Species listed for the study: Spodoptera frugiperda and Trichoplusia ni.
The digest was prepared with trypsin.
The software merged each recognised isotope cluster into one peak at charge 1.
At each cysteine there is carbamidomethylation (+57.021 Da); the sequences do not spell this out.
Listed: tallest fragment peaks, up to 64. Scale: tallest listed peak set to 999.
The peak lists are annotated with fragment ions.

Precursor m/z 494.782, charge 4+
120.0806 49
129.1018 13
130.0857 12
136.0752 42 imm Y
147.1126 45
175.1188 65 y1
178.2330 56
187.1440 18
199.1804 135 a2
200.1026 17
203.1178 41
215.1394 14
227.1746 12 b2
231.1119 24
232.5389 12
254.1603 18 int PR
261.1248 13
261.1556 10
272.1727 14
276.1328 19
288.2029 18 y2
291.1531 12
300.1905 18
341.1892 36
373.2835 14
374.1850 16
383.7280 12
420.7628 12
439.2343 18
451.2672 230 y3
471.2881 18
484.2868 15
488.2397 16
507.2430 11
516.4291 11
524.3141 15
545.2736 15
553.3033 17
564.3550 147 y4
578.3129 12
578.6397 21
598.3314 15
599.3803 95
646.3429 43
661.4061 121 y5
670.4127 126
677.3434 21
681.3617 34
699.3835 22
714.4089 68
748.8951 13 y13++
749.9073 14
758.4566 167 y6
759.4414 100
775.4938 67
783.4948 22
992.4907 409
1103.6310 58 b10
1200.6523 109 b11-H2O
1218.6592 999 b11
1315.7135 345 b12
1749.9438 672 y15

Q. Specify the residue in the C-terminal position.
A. R (arginine).

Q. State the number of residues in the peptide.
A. Number of residues: 17.

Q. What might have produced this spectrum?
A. LIPRPARPSDDPPLYLR
Conf.: 0.99

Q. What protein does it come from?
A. Oxidation resistance protein 1 (LOC118262656, A0A9R0DUQ6, Spodoptera frugiperda), residues 857 to 873 (not unique: other genes encoding it, 2).